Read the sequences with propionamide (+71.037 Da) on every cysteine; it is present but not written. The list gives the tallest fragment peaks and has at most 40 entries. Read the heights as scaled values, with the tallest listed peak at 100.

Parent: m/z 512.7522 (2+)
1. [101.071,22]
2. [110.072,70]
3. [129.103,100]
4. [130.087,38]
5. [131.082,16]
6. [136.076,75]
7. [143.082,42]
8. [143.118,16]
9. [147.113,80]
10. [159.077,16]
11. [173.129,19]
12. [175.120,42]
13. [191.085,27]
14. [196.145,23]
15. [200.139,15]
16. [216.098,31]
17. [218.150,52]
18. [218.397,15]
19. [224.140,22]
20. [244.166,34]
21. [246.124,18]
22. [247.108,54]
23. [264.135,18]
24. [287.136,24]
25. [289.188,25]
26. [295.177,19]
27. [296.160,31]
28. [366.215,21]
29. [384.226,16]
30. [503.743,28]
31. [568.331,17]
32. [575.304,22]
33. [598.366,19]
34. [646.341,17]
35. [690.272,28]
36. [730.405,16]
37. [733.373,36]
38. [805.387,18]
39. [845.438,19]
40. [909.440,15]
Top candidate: QYSAEEVAK (99%)
Modifications: none
Elemental formula: C44H69N11O17
Backbone bonds with an ion: 5 of 8
Neutral mass: 1023.490 Da
Peptide ends: one end was not made by the enzyme
Order taken from the database: Q1-Y2, E5-V7
Assignments: 147.113 is y1, 218.150 is y2, 575.304 is y5, 646.341 is y6, 733.373 is y7, 129.103 is y1-H2O, 130.087 is y1-NH3, 200.139 is y2-H2O, 690.272 is b6-H2O, 101.071 is a1, 264.135 is a2, 503.743 is p-H2O++, 136.076 is immonium Y

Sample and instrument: Cleavage enzyme: trypsin. The instrument in this experiment was Q Exactive.